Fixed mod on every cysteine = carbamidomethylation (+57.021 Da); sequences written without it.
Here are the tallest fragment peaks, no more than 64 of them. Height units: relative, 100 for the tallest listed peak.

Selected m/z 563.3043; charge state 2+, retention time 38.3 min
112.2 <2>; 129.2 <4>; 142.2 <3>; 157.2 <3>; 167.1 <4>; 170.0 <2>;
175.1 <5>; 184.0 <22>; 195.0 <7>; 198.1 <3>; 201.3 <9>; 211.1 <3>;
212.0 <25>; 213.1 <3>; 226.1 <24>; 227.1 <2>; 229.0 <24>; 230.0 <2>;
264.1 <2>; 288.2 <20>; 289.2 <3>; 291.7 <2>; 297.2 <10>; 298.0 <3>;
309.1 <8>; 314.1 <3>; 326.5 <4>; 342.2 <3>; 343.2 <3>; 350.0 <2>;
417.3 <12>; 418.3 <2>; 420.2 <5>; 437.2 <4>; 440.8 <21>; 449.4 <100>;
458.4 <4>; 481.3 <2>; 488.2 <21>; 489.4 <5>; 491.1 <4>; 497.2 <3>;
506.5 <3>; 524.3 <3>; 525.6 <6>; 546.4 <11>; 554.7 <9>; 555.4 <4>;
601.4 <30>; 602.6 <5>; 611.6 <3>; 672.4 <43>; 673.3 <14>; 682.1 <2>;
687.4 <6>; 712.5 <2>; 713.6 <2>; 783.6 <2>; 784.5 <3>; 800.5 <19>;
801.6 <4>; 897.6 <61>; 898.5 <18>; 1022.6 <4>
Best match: NNPQALAELR
Confidence in the match: very high
Elemental formula: C47H80N16O16
Precursor mass error: +0.2 ppm
Explained intensity: 67%
Protein: Trigger factor (tig, A9W5F4)
Species: Methylorubrum extorquens
Measured neutral mass: 1124.594 Da
What each peak is: y1-H2O at 157.2; y1 at 175.1; a2 at 201.3; b2-H2O at 211.1; b2-NH3 at 212.0; b2 at 229.0; y2 at 288.2; b3-NH3 at 309.1; y3 at 417.3; y3 iso1 at 418.3; b4-NH3 at 437.2; y8^2 at 449.4; y4 at 488.2; y9^2 at 506.5; y5 at 601.4; y5 iso1 at 602.6; y6 at 672.4; y6 iso1 at 673.3; y7-NH3 at 783.6; y7 at 800.5; y7 iso1 at 801.6; y8 at 897.6; y8 iso1 at 898.5

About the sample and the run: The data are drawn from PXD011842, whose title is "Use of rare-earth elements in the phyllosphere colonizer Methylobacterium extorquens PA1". The sample was sourced from Methylorubrum extorquens PA1. Sample conditions: strain: PA1; material: bacterial cells. Enzyme: trypsin. Which instrument and fragmentation? Orbitrap Fusion and HCD. Low-resolution MS/MS; allow 0.5 m/z on fragment masses.